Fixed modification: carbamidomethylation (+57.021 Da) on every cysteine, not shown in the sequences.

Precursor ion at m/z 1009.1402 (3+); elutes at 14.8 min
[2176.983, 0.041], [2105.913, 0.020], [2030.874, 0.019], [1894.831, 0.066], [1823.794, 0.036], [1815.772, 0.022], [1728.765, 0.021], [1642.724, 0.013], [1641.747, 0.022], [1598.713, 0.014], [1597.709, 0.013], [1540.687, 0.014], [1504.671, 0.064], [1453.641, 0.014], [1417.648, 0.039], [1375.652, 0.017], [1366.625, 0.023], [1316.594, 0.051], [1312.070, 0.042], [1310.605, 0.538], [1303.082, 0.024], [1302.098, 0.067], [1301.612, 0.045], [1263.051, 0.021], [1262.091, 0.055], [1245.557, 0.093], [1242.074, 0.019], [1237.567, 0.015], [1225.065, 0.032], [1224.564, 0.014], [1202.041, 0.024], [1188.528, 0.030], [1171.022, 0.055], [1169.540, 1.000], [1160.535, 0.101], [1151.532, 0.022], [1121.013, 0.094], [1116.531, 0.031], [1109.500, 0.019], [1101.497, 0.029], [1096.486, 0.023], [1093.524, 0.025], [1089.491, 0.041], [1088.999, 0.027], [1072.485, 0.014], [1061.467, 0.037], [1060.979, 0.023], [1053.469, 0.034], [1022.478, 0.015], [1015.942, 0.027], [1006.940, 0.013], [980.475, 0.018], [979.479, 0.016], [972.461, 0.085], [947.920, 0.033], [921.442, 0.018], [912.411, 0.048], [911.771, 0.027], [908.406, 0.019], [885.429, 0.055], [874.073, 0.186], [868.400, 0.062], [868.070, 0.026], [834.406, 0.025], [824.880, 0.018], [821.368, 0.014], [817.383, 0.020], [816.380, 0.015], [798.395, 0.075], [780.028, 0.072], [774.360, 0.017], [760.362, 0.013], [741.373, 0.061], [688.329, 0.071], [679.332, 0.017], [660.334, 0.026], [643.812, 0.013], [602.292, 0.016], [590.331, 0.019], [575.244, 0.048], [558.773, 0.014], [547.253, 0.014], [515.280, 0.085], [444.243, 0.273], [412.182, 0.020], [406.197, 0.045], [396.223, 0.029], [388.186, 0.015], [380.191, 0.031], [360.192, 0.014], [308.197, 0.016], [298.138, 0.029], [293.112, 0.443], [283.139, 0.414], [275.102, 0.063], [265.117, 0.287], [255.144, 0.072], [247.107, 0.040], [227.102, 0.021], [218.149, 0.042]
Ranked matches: {"EYIPGQPPLSQSSHSTAGSESSGPEAPEAK": "99%"}
Monoisotopic mass: 3024.3949 Da | Error: +1.3 ppm | Intensity explained: 78% | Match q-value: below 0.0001 | Source protein: Bifunctional glutamate/proline--tRNA ligase (EPRS1, A0A8P0SFT2) | Protein positions: 870-899 | Taxon: Canis lupus | Measured neutral mass: 3024.399 Da | Residues whose order the peaks leave open: E1-Y2, G5-Q6, S10-Q11, P24-E25, P27-E28, A29-K30
Peak annotations: y2 = 218.149; PE internal = 227.102; a2 = 265.117; b2-H2O = 275.102; PGQ internal = 283.139; b2 = 293.112; PEA internal = 298.138; PPL internal = 308.197; PGQP internal = 380.191; b3-H2O = 388.186; IPGQ internal = 396.223; b3 = 406.197; y4 = 444.243; y5 = 515.280; PGQPPL internal = 590.331; a6 = 660.334; b6 = 688.329; y7 = 741.373; y8 = 798.395; y17²⁺ = 821.368; y9-NH3 = 868.400; y27³⁺ = 874.073; y9 = 885.429; y19²⁺ = 908.406; y28³⁺ = 911.771; y10 = 972.461; y21-H2O²⁺ = 1006.940; y21²⁺ = 1015.942; y22²⁺ = 1072.485; y11 = 1101.497; y23²⁺ = 1121.013; y24-H2O²⁺ = 1160.535; y24²⁺ = 1169.540; y12 = 1188.528; y25-H2O²⁺ = 1224.564; y25-NH3²⁺ = 1225.065; y13 = 1245.557; y26²⁺ = 1262.091; y27-H2O²⁺ = 1301.612; y27-NH3²⁺ = 1302.098; y27²⁺ = 1310.605; y14 = 1316.594; y15 = 1417.648; y16 = 1504.671; y17 = 1641.747; y18 = 1728.765; y19 = 1815.772; y21 = 2030.874

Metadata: Derived from Canis lupus lupus. Experimental condition: material: periodontal ligament stem cells. Digestion protease: trypsin. Measured on Q Exactive.